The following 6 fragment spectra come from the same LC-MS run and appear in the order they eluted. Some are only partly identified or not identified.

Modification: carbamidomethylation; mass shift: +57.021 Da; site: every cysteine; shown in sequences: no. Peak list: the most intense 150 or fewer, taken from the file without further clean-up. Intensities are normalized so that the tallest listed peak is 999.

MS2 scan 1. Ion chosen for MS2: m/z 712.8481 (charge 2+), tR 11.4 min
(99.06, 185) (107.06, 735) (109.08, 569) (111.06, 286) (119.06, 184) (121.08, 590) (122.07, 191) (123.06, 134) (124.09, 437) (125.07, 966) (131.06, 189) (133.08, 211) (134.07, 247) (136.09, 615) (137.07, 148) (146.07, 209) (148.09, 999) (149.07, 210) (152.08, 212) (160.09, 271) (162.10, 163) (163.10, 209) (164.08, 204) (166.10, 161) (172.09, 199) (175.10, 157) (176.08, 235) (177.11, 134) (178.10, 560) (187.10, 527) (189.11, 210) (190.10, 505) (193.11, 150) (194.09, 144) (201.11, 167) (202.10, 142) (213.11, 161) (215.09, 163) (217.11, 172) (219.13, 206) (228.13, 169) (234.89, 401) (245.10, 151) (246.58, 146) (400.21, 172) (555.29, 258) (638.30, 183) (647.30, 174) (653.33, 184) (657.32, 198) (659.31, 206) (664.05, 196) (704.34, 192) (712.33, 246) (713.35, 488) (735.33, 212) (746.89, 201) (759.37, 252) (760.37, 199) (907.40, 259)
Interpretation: no peptide assigned
Observed mass: 1423.682 Da

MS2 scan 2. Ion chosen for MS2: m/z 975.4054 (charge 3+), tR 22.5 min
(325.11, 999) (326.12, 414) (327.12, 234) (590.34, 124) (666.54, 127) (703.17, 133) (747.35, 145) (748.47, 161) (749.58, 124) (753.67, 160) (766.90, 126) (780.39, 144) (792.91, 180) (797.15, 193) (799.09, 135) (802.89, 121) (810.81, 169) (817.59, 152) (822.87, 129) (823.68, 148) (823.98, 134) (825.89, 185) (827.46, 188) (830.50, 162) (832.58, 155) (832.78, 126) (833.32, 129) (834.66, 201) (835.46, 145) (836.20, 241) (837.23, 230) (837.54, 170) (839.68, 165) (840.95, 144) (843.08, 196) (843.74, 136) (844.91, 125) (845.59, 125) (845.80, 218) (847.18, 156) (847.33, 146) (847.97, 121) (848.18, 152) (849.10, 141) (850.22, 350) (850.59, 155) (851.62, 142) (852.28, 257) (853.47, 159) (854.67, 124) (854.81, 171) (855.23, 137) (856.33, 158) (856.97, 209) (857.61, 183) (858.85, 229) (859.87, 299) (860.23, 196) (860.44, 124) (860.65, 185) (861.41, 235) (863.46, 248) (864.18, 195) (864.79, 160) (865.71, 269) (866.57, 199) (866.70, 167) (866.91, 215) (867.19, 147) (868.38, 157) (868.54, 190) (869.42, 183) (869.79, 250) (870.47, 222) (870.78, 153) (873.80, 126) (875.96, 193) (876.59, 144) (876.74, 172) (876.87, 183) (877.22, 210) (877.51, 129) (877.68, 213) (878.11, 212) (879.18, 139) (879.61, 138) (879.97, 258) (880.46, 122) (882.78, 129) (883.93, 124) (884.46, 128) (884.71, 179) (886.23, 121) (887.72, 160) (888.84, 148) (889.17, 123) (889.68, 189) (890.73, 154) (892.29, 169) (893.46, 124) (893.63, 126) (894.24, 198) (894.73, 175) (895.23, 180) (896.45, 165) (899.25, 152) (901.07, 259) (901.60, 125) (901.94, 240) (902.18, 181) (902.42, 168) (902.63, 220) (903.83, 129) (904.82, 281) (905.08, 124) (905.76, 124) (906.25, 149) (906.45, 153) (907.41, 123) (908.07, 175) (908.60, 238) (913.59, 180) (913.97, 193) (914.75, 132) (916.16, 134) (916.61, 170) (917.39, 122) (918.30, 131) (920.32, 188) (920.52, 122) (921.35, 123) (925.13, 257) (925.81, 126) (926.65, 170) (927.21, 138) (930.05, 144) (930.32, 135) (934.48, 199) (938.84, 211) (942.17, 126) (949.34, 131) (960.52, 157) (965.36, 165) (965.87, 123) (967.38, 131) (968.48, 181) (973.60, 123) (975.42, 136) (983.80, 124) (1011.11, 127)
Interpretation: no reliable match
Observed mass: 2923.194 Da

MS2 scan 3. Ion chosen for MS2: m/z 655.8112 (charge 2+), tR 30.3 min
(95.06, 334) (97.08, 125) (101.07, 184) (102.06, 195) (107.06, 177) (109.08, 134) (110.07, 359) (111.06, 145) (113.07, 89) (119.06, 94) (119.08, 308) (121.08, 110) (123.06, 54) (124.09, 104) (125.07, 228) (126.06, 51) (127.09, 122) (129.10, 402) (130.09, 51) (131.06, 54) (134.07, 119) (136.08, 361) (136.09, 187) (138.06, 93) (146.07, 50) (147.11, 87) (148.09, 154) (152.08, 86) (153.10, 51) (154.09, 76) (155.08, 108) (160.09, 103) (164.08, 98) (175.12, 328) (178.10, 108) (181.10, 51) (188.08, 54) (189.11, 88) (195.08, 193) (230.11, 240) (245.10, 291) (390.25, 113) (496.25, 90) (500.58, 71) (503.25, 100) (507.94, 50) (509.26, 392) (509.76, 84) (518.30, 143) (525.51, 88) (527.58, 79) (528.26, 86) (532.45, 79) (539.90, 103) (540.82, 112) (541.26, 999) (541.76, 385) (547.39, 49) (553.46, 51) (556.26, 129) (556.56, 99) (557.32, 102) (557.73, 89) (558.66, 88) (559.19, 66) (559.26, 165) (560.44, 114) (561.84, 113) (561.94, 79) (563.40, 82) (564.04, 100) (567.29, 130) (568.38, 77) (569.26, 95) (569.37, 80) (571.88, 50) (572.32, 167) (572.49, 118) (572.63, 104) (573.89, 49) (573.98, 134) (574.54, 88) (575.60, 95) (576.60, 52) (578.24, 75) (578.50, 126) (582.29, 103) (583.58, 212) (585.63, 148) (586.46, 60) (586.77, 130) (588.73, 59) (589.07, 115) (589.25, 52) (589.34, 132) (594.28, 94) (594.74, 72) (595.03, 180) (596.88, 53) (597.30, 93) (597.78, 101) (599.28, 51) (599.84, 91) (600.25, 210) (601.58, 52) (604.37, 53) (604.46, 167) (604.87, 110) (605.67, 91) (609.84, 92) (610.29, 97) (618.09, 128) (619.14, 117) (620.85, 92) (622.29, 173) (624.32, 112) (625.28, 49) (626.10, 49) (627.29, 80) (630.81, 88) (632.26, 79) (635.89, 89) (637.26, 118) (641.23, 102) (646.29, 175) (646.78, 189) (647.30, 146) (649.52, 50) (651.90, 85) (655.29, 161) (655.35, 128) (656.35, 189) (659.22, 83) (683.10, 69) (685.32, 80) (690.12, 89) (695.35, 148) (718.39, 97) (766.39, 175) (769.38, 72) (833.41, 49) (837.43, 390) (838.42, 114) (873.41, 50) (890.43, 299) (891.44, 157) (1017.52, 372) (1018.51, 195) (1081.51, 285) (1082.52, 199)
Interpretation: TQPM(+15.99)AAQAASYR - probable
Backbone bonds with an ion: 7 of 11; Observed mass: 1309.608 Da; Stretches of unproven order: T1-Q2, P3-M4, A9-Y11
Assigned peaks: 101.07 (imm Q), 136.08 (imm Y), 175.12 (y1), 230.11 (b2), 496.25 (y4), 509.26 (y10-CH4SO++), 509.76 (y10-CH4SO++ isotope), 541.26 (y10++), 541.76 (y10++ isotope), 567.29 (y5), 695.35 (y6), 766.39 (y7), 837.43 (y8), 1017.52 (y10-CH4SO), 1081.51 (y10), 1082.52 (y10 isotope)

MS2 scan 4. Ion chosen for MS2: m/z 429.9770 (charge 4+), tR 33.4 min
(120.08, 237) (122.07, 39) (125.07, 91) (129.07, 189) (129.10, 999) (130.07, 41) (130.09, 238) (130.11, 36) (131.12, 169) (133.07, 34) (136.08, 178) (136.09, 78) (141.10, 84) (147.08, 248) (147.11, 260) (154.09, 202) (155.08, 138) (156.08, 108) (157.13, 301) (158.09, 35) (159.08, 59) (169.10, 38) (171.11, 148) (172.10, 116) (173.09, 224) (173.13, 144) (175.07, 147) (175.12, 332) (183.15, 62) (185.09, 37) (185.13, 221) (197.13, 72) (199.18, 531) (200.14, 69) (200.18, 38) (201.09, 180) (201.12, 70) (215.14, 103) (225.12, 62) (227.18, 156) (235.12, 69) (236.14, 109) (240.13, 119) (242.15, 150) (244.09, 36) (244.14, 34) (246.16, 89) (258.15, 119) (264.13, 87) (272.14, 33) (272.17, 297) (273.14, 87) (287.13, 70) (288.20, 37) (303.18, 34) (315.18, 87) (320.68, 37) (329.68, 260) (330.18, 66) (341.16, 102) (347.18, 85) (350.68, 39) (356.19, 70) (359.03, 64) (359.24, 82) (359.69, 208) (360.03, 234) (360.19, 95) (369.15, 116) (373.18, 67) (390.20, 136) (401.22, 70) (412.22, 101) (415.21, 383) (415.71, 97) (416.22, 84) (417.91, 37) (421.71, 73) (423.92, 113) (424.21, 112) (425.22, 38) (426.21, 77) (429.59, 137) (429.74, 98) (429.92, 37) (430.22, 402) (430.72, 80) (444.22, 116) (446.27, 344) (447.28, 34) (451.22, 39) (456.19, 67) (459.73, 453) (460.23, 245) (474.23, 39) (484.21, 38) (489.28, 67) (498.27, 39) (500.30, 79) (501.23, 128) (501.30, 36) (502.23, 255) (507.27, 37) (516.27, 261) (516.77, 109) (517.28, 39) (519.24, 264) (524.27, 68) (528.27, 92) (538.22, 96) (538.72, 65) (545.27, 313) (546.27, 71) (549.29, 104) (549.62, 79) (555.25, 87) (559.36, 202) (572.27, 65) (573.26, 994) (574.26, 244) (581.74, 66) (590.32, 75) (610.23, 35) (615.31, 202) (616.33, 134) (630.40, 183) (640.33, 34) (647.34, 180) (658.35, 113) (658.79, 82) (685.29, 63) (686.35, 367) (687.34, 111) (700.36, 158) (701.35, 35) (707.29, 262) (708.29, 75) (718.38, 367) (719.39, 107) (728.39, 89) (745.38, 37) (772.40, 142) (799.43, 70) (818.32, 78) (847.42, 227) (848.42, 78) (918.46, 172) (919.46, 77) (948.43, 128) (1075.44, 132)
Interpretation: no reliable match
Observed mass: 1715.879 Da

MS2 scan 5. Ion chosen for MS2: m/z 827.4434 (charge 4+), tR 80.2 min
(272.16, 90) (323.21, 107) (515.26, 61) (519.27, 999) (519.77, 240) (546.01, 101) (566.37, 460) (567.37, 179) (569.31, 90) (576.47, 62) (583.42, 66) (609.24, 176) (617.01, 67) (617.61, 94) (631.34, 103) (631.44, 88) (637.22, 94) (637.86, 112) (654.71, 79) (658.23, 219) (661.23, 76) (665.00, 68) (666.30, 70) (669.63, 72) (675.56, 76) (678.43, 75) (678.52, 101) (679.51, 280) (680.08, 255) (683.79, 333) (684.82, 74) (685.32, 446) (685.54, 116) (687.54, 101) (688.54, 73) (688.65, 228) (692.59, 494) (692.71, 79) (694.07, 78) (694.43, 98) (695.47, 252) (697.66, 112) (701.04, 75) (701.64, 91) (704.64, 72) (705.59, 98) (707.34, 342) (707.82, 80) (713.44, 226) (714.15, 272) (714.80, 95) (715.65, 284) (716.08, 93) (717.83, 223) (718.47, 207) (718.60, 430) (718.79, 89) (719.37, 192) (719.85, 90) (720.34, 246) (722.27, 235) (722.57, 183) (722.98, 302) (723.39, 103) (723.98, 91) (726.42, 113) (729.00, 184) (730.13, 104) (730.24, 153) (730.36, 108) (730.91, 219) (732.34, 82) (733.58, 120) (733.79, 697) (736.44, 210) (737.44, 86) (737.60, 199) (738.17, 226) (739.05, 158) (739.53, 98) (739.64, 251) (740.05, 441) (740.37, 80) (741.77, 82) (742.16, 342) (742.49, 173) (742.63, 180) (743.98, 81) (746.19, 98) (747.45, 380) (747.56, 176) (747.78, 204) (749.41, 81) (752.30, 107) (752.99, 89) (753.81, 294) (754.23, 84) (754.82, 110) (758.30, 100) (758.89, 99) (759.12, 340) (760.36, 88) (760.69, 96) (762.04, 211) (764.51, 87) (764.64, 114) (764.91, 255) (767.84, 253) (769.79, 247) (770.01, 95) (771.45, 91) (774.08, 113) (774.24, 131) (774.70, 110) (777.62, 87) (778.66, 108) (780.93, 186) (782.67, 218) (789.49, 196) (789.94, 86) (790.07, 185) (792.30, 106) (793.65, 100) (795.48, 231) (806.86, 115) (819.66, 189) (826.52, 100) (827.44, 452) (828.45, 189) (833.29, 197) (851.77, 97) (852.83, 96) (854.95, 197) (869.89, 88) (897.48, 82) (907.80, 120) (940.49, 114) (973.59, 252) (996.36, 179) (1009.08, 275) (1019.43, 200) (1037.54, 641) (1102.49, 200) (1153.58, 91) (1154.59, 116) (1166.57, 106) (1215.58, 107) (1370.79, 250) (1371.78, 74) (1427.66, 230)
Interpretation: no peptide assigned
Observed mass: 3305.744 Da
Several fragments fit a peptide of similar m/z: TVAPSTCSKPTCPPPELLGGPSVFIFPPKPK, 4+, precursor 827.44. Ions: 272.16 (b3), 566.37 (y5), 826.52 (y7), 973.59 (y8), 1370.79 (y13)

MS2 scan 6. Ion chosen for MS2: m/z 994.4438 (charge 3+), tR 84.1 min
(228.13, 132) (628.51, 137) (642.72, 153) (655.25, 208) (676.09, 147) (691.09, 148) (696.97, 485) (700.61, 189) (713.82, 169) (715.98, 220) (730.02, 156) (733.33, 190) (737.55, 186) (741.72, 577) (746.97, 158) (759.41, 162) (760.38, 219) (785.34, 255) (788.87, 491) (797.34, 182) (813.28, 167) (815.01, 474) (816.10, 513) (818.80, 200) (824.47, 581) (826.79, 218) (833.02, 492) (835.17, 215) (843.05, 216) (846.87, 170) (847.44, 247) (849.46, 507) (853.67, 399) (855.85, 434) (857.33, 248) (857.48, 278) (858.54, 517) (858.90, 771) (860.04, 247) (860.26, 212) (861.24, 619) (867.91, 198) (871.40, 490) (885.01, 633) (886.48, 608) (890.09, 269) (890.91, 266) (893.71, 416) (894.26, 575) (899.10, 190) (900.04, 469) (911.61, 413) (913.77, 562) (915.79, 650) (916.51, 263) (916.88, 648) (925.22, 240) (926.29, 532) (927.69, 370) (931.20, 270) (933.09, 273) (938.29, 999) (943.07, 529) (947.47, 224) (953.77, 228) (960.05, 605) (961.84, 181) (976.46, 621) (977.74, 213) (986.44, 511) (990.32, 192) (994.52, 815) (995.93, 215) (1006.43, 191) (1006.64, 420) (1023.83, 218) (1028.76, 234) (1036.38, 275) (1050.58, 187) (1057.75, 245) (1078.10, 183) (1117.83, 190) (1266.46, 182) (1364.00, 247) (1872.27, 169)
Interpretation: unidentified
Observed mass: 2980.310 Da

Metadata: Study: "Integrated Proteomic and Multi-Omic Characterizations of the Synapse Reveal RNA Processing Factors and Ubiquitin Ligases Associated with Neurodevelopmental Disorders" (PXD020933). Organisms in this study: Homo sapiens and Mus musculus. Conditions of this sample: material: cortex; genotype: wild type; treatment: immunoprecipitation with anti-CUL3; time: adult; extract: immunoprecipitate. Cleaved with trypsin. Fragmentation by HCD; spectra measured on Q Exactive.